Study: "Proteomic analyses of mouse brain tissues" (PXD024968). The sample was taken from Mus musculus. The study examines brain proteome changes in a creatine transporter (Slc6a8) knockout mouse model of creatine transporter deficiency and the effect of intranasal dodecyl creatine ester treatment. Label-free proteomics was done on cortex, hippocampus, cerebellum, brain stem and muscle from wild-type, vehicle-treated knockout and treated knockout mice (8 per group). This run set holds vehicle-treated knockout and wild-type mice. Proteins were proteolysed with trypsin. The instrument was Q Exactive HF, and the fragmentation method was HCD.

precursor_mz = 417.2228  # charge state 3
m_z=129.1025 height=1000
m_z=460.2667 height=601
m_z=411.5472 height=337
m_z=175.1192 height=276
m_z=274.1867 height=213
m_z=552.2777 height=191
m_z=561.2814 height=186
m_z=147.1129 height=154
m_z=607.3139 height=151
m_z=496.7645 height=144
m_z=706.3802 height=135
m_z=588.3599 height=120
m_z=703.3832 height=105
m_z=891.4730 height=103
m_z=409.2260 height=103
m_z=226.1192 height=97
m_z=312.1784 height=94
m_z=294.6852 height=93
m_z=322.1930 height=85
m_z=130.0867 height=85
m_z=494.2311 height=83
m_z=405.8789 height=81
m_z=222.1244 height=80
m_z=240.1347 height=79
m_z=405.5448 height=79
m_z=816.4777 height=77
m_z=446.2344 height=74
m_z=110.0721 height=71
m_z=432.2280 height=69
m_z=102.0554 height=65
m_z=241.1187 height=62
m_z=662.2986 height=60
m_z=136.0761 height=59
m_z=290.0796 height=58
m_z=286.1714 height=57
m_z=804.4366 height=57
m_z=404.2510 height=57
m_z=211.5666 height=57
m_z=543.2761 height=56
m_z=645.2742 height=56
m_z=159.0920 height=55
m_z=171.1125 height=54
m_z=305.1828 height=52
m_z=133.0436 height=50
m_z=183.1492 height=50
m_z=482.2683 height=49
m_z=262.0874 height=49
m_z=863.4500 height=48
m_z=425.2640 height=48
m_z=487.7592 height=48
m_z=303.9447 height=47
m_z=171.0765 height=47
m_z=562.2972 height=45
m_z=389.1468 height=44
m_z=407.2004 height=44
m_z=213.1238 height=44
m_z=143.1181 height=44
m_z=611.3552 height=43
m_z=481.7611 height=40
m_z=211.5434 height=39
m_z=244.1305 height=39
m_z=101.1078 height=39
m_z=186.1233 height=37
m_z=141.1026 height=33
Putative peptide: KETSTDKWVR
Confidence: 99%
Runners-up: none
Modified residues: none
Molecular formula: C54H88N16O18
Monoisotopic mass: 1248.6463 Da
Error: +0.3 ppm
Intensity explained: 47%
Bond coverage: 9 of 9
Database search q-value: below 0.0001
Protein: Titin (Ttn, A2ASS6)
Protein's organism: Mus musculus
Precursor neutral mass: 1248.647 Da
Peak identities:
mz,ion
175.1192,y1
274.1867,y2
460.2667,y3
588.3599,y4
294.6852,y4(2+)
703.3832,y5
804.4366,y6
891.4730,y7
446.2344,y7(2+)
496.7645,y8(2+)
561.2814,y9(2+)
662.2986,b6
222.1244,y3-17(2+)
286.1714,y4-17(2+)
487.7592,y8-18(2+)
552.2777,y9-18(2+)
240.1347,b2-18
241.1187,b2-17
645.2742,b6-17
101.1078,a1
411.5472,prec-17(3+)
244.1305,int(DK)
102.0554,Imm-E
159.0920,Imm-W